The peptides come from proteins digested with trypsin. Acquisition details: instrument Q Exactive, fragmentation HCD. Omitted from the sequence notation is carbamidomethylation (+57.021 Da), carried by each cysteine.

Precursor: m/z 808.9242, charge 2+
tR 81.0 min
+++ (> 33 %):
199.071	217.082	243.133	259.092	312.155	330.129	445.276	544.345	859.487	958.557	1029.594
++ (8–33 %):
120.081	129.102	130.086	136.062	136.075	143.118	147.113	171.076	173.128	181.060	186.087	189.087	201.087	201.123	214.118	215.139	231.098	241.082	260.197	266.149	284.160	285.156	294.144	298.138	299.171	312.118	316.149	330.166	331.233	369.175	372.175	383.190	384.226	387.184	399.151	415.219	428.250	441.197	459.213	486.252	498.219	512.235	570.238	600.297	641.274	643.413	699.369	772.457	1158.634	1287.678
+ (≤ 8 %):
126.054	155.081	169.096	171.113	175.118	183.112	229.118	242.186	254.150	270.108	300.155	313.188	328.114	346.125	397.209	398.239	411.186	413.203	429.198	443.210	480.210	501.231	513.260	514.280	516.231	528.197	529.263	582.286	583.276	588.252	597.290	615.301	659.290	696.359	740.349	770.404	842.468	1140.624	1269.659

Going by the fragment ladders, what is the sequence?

Precursor m/z 808.9242 at 2+ works out to 1615.834 Da neutral mass.

Beginning at water plus a proton (19.018), read the y ions from the C-terminus:
y1 147.113: +128.095 = K
y2 260.197: +113.084 = L/I
y3 331.233: +71.036 = A
y4 445.276: +114.043 = N
y5 544.345: +99.069 = V
y6 643.413: +99.068 = V
y7 772.457: +129.044 = E
y8 859.487: +87.030 = S
y9 958.557: +99.070 = V
y10 1029.594: +71.037 = A
y11 1158.634: +129.040 = E
y12 1287.678: +129.044 = E
Gap from the last y ion to MH+: 329.16 = a stretch that the mass alone does not identify

Start at 1.007 (a proton) and follow the b series from the N-terminus:
b2 217.082: +216.075 = a gap, perhaps D + T, or E + S
b3 330.166: +113.084 = L/I
b4 459.213: +129.047 = E
b5 588.252: +129.039 = E
b6 659.290: +71.038 = A

Partial sequence: <gap 216.075>LEEAVSEVVNALK. L is written for L/I.

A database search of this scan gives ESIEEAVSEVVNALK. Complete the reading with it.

216.075 = ES (calculated 216.075)
Its calculated mass is 1615.830 Da, and the precursor gives 1615.834.

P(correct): 99%
Ions assigned: y8 at 859.487; b3-18 at 312.155; b2 at 217.082; y4 at 445.276; b2-18 at 199.071; y9 at 958.557; internal EE at 259.092; internal IE at 243.133; y10 at 1029.594; y5 at 544.345; internal EEA at 330.129; y11 at 1158.634; internal VSE at 316.149; b4-18 at 441.197; y1 at 147.113; y3 at 331.233; y6 at 643.413; internal EE-18 at 241.082; internal EEA-18 at 312.118; y12 at 1287.678; y7 at 772.457; a2 at 189.087; internal VNA at 285.156; b3 at 330.166; internal SI at 201.123; internal IEE at 372.175; y1-18 at 129.102; internal SI-28 at 173.128; internal IE-28 at 215.139; internal EA at 201.087; internal VSEV at 415.219; y2 at 260.197; b5-18 at 570.238; b6-18 at 641.274; internal NAL at 299.171; b4 at 459.213; y1-17 at 130.086; internal AV-28 at 143.118; internal VVNA at 384.226; internal NA at 186.087; y4-17 at 428.250; internal VN at 214.118; internal VSE-18 at 298.138; internal EE-28 at 231.098; internal EAVS at 387.184; internal IEEA at 443.210; internal VVN at 313.188; internal AV at 171.113; internal VNAL at 398.239; internal EEAV at 429.198; b5 at 588.252; y12-18 at 1269.659; b7-18 at 740.349; y11-18 at 1140.624; b6 at 659.290; internal EV at 229.118; internal EAV at 300.155; y2-18 at 242.186; internal SI-18 at 183.112; y8-17 at 842.468